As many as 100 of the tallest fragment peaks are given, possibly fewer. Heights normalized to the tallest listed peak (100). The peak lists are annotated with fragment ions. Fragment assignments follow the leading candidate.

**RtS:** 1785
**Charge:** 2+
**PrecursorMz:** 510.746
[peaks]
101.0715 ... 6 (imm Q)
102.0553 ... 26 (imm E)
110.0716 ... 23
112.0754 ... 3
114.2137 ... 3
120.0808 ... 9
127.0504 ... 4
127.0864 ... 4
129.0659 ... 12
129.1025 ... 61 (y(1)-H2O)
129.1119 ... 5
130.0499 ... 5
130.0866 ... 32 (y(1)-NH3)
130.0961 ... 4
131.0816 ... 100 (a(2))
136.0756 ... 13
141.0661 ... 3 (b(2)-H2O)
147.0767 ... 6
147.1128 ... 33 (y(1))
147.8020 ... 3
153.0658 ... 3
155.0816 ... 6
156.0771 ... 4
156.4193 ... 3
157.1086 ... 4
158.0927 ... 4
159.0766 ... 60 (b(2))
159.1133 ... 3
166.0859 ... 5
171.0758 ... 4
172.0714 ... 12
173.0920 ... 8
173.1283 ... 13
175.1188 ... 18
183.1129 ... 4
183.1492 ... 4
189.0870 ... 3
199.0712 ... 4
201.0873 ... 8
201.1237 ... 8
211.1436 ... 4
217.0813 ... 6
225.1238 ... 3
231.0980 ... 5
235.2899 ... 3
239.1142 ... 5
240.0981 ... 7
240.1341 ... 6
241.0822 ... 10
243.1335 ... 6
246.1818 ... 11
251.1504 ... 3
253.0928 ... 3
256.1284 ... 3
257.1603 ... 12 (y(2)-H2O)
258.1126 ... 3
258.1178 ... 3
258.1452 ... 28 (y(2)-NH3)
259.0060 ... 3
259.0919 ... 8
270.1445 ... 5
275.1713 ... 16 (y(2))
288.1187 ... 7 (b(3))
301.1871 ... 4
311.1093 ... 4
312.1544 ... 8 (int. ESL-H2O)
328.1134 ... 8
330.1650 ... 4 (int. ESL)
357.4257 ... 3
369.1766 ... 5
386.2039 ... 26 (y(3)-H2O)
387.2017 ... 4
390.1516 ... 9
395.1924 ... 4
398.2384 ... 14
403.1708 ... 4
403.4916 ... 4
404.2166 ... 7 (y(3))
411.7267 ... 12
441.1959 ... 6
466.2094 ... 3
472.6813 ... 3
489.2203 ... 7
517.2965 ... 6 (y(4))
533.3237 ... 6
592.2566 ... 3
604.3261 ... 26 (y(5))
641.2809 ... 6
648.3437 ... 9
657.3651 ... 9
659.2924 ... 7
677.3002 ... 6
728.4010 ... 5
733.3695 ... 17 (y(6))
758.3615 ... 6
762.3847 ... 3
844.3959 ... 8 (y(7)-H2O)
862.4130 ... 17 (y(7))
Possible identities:
  SAEESLEQK	99%
PTMs: none | Chemical formula: C41H69N11O19 | Residues whose order the peaks leave open: S1-A2

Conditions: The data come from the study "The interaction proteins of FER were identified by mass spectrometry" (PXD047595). The sample comes from Arabidopsis thaliana. Experimental condition: genotype: FER-GFP transgenic; treatment: FER-GFP pull-down. Cleaved with trypsin. The fragmentation method was HCD, and the measurements were made on Q Exactive Plus.